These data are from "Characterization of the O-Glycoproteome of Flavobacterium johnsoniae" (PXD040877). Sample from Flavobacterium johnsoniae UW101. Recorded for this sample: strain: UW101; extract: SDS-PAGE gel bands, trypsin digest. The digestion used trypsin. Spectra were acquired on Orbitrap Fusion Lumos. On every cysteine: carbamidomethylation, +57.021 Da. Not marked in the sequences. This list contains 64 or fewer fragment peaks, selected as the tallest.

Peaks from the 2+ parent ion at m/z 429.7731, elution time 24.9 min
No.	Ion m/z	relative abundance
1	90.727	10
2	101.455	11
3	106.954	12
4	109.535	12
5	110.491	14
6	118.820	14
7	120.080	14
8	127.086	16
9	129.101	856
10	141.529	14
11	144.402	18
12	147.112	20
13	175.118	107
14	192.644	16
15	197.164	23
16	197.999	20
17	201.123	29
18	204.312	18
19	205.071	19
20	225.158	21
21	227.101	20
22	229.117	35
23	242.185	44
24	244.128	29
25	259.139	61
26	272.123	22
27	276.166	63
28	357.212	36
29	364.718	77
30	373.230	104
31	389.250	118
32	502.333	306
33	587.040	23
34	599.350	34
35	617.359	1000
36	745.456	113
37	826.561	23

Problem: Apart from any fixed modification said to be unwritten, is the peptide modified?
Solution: Modifications to report: none.

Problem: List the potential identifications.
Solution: LKDLITR
Certainty: 0.99

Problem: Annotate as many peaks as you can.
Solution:
- 175.118: y1
- 201.123: DL-CO internal
- 225.158: b2-NH3
- 229.117: DL internal
- 242.185: b2
- 244.128: KD internal
- 259.139: y2-NH3
- 276.166: y2
- 357.212: b3
- 364.718: y6-NH3²⁺
- 373.230: y6²⁺
- 389.250: y3
- 502.333: y4
- 599.350: y5-H2O
- 617.359: y5
- 745.456: y6

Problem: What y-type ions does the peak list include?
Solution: y1, y2, y3, y4, y5 and y6.

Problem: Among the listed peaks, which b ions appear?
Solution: b2 and b3.

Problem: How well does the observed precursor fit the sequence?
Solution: Using the theoretical m/z of 429.7740, one obtains an error of -2.1 ppm.